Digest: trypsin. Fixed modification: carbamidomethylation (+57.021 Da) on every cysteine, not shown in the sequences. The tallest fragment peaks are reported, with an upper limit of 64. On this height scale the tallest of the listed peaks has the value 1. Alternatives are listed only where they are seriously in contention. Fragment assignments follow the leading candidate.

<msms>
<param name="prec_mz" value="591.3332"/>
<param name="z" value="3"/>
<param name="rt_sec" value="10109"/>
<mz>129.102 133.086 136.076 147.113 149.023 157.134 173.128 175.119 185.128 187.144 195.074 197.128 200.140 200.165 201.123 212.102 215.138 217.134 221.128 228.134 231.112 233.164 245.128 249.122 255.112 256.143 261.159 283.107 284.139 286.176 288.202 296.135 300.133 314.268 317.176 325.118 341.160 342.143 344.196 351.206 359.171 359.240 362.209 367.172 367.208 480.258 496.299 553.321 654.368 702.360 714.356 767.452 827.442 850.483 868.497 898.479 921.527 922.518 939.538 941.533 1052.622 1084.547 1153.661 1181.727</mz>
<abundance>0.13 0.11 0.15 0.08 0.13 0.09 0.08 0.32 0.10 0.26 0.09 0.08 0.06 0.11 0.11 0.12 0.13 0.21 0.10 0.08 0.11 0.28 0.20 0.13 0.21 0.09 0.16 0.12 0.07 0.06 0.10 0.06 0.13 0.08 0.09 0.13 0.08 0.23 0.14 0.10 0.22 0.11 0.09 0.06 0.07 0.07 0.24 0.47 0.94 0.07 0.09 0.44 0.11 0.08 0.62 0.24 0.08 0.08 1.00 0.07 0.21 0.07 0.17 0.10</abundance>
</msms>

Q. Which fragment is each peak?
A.
m/z 175.119: y_1 +R
m/z 288.202: y_2 +I
m/z 359.240: y_3 +A
m/z 496.299: y_4 +H
m/z 553.321: y_5 +G
m/z 654.368: y_6 +T
m/z 767.452: y_7 +L
m/z 868.497: y_8 +T
m/z 939.538: y_9 +A
m/z 1052.622: y_10 +I
m/z 1153.661: y_11 +T
m/z 212.102: b_2 +NP
m/z 359.171: b_3 +F
m/z 850.483: y_8-H2O
m/z 921.527: y_9-H2O
m/z 922.518: y_9-NH3
m/z 195.074: b_2-NH3
m/z 341.160: b_3-H2O
m/z 342.143: b_3-NH3
m/z 702.360: b_6-H2O
m/z 157.134: internal IA-CO
m/z 185.128: internal IA
m/z 187.144: internal TI-CO
m/z 197.128: internal TI-H2O
m/z 215.138: internal TI
m/z 217.134: internal PF-CO
m/z 221.128: internal FT-CO
m/z 231.112: internal FT-H2O
m/z 233.164: internal FI-CO
m/z 245.128: internal PF
m/z 249.122: internal FT
m/z 261.159: internal FI
m/z 286.176: internal TIA
m/z 296.135: internal TGH
m/z 344.196: internal IFT-H2O
m/z 362.209: internal IFT
m/z 367.172: internal TGHA

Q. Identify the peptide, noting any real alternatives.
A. NPFIFTIATLTGHAIR (almost certain)

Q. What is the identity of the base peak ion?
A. m/z 939.538 represents y_9, namely the last 9 residues (ATLTGHAIR), charge 1+.

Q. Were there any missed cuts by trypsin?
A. The peptide contains none.

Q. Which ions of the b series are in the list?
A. b2 and b3.

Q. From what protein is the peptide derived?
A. Leucine aminopeptidase (M17 family) (A0A3Q0KDV4), residues 375 to 390; the same sequence is also encoded elsewhere (other genes: 1).